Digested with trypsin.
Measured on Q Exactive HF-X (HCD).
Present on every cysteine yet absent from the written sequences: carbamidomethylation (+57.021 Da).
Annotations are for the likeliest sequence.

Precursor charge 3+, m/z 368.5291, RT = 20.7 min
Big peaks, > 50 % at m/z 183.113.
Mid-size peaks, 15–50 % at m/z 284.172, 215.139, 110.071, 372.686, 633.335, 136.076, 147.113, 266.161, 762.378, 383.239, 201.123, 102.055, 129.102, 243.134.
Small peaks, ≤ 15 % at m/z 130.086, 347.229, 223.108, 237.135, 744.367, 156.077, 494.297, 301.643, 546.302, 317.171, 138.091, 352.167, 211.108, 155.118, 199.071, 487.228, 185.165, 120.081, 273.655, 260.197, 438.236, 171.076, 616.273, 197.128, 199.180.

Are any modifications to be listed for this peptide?
No, none to report.

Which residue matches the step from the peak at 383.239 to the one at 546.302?
Observed 163.063, residue mass 163.063, matched to tyrosine (Y).

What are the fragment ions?
y1 +K 147.113
y2 +H 284.172
y3 +V 383.239
y4 +Y 546.302
y4^2 273.655
y5 +S 633.335
y5^2 317.171
y6 +E 762.378
y7^2 +L 438.236
y1-18 129.102
y1-17 130.086
y2-18 266.161
y6-18 744.367
y6-18^2 372.686
b2-18 211.108
a1 102.055
a2 201.123
internal LE-28 215.139
internal VH 237.135
internal LE 243.134
internal SYVH 487.228
imm H 110.071
imm Y 136.076

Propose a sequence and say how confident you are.
EVLESYVHK 99%

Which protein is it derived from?
Apolipoprotein A-I L homeolog precursor (apoa1.L, Q7ZYS5), residues 36 to 44 (shared; other genes: 1).

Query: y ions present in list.
y1, y2, y3, y4, y5, y6 and y7.

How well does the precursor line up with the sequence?
The computed m/z is 368.5292; the error is therefore -0.4 ppm.